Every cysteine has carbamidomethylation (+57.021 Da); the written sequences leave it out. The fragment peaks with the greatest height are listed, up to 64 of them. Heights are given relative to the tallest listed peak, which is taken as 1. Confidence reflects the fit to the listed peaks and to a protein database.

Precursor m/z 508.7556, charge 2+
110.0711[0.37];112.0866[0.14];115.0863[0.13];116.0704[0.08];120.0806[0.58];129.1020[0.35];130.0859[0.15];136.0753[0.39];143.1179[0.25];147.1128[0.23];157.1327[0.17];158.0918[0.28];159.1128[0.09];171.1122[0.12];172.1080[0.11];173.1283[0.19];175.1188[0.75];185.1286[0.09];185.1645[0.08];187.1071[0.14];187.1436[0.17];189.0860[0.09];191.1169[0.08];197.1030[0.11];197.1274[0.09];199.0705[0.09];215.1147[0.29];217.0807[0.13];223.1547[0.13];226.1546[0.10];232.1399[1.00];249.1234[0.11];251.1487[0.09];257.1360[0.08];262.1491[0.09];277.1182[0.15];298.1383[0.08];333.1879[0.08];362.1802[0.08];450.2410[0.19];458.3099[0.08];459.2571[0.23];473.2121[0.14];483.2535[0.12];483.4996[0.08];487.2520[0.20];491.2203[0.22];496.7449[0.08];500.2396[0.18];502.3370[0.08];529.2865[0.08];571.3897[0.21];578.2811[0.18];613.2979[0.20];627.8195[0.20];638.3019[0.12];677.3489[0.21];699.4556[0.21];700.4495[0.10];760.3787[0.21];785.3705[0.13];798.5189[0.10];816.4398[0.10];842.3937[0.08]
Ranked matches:
#1 (carb)-GRFYAFGR | likely
Peak annotations: immonium R-NH3 (112.09), immonium F (120.08), immonium Y (136.08), y1-NH3 (158.09), y1 (175.12), y2-NH3 (215.11), y2 (232.14), b2 (257.14), y3-NH3 (362.18), y4 (450.24), precursor-NH3^2+ (500.24), b5 (638.30), y6 (760.38), b6 (785.37), b7 (842.39)

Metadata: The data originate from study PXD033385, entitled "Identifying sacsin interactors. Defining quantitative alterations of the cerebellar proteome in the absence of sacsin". Organisms in this study: Homo sapiens and Mus musculus. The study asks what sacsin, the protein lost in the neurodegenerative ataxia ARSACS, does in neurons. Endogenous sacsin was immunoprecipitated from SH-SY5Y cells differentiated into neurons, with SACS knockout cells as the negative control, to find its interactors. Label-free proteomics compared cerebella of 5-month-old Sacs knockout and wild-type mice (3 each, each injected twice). Conditions of this sample: strain: C57BL/6; material: cerebellum; genotype: wild type; extract: whole tissue lysate (8 M urea); method: Orbitrap Exploris 480. Proteins were digested with trypsin. Fragmentation = HCD.